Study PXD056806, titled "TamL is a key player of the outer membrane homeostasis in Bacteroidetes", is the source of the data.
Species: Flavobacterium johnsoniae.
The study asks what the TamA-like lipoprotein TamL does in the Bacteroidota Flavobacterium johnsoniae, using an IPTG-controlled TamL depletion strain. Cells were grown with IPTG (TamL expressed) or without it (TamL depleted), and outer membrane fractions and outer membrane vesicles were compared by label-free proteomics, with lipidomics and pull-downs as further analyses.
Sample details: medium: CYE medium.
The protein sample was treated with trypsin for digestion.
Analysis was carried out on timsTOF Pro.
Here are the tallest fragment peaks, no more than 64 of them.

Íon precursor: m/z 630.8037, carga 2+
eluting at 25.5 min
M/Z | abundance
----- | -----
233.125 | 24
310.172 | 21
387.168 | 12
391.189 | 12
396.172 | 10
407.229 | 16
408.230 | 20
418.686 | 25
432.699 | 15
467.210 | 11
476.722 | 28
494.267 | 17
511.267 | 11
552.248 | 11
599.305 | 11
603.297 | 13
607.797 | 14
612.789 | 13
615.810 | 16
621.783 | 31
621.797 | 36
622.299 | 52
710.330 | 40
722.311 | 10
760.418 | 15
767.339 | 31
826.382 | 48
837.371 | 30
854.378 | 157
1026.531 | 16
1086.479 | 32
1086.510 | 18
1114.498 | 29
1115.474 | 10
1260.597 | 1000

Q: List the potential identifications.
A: GGYRFEGSPYK - 99%

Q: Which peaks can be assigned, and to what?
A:
* 310.172 = y2
* 407.229 = y3
* 418.686 = b8-H2O^2
* 467.210 = b9-H2O^2
* 494.267 = y4
* 621.797 = parent-H2O^2
* 622.299 = parent-NH3^2
* 710.330 = b6
* 767.339 = b7
* 826.382 = a8
* 854.378 = b8
* 1114.498 = b10
* 1260.597 = parent

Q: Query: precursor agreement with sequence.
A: m/z (calc) = 630.8040; error = -0.5 ppm.

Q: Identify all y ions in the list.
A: y2, y3 and y4.

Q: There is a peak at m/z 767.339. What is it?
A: mz=767.339; ion=b7; description=the first 7 residues (GGYRFEG), charge 1+

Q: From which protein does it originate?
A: Transporter (BKM63_00750, A0A1J7BYR7), residues 426 to 436; number of other genes with the same peptide: 1.